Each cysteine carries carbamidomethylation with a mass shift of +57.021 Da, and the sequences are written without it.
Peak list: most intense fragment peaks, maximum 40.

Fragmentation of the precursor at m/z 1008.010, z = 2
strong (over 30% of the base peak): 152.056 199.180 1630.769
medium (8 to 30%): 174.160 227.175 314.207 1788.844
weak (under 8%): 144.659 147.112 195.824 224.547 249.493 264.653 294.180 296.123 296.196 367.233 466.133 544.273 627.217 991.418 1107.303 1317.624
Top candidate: IISAPSEGGANVFEVSYFK
Conf.: 90%
PTMs: none
Calculated mass: 2014.0048 Da
Bonds covered: 7 of 18
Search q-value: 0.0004
Measured neutral mass: 2014.005 Da
Ion assignments: 1630.769 -> y15, 199.180 -> a2, 227.175 -> b2, 314.207 -> b3, 1788.844 -> y17, 296.196 -> b3-H2O, 544.273 -> y4, 294.180 -> y2, 367.233 -> b4-H2O, 1317.624 -> y12, 147.112 -> y1

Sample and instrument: This one is from Caenorhabditis elegans. The sample: material: whole worm lysate, RNA bait pulldown; time: gravid adult; medium: NGM plates with E. coli HB101. The protein sample was treated with trypsin for digestion. MS/MS acquired on Q Exactive. Peaks come from MaxQuant's processed lists, in which most multiply charged fragments are given as 1+.